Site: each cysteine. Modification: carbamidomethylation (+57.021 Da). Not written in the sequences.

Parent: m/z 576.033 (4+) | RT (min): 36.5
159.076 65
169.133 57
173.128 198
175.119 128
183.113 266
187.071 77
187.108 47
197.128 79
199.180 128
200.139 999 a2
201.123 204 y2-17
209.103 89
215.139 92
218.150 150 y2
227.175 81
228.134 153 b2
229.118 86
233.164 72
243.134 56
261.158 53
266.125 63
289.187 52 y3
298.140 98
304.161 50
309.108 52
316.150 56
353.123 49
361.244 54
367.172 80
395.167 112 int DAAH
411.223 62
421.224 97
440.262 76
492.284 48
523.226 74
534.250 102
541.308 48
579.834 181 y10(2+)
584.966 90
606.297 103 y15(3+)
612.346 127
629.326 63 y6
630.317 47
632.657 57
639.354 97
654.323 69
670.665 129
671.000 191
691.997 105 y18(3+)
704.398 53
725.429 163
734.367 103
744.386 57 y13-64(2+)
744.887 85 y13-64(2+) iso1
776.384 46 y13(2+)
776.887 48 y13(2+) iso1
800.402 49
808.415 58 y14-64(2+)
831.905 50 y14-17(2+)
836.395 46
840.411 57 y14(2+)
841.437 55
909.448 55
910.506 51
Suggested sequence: NIDAAHQMM[Oxidation]DFLLRPENAAK, probability 0.45; or NIDAAHQM[Oxidation]MDFLLRPENAAK, probability 0.45
The peaks do not settle the modification site.
Protein match: Putrescine-binding periplasmic protein (potD, B6ELV1); Residues: 266-285; Measured neutral mass: 2300.103 Da

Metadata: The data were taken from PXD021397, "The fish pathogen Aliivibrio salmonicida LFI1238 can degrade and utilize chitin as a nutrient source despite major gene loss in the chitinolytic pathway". Source organism: Aliivibrio salmonicida LFI1238. Experimental condition: strain: LFI1238; medium: minimal medium with 1% beta-chitin as sole carbon source; time: mid-exponential phase. Digested with trypsin. The spectra come from Q Exactive, and fragmentation was by HCD.